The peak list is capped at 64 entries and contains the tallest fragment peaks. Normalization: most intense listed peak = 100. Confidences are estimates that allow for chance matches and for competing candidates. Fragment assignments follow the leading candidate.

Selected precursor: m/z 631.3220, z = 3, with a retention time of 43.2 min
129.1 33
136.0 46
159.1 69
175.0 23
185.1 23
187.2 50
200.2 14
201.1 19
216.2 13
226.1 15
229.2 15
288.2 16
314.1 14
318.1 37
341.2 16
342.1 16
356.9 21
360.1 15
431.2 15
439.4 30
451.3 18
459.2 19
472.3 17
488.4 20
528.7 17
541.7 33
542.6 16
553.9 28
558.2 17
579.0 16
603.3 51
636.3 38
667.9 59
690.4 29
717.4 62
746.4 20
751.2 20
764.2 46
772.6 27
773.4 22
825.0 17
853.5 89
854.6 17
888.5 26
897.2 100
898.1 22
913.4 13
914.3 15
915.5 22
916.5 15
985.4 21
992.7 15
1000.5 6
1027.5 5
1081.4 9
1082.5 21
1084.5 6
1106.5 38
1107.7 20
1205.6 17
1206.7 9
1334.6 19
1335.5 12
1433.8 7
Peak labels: 175.0 = y1+, 451.3 = y3+, 636.3 = y5+, 764.2 = y6+, 439.4 = y7++, 992.7 = y8+, 1106.5 = y9+, 553.9 = y9++, 1205.6 = y10+, 603.3 = y10++, 1334.6 = y11+, 667.9 = y11++, 1433.8 = y12+, 717.4 = y12++, 825.0 = y14++, 853.5 = y15++, 897.2 = y16++, 187.2 = b2+, 459.2 = b5+, 558.2 = b6+, 746.4 = y6-H2O+, 772.6 = y13-H2O++, 159.1 = a2+, 216.2 = a3+, 431.2 = a5+, 226.1 = b3-H2O+ or y3++, 1107.7 = y9+ isotope, 1206.7 = y10+ isotope, 1335.5 = y11+ isotope
Best candidate: VSGSQVEVNDIKNAFER, probability 0.99
Mods: none
Error: +0.3 ppm
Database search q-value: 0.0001
Protein's organism: Mus musculus

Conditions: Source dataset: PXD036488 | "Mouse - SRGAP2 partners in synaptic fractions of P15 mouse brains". Organism of origin: Mus musculus. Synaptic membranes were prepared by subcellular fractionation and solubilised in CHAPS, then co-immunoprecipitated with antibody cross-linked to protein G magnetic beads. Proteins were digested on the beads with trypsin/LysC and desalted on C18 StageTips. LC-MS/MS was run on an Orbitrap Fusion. Experimental condition: strain: Swiss; material: brain synaptic membrane fraction; time: postnatal day 15; extract: co-immunoprecipitation, on-bead tryptic digest. Proteins were subjected to digestion with trypsin. These are HCD spectra acquired on Orbitrap Fusion. The fragment scans are low resolution (about ±0.5 m/z).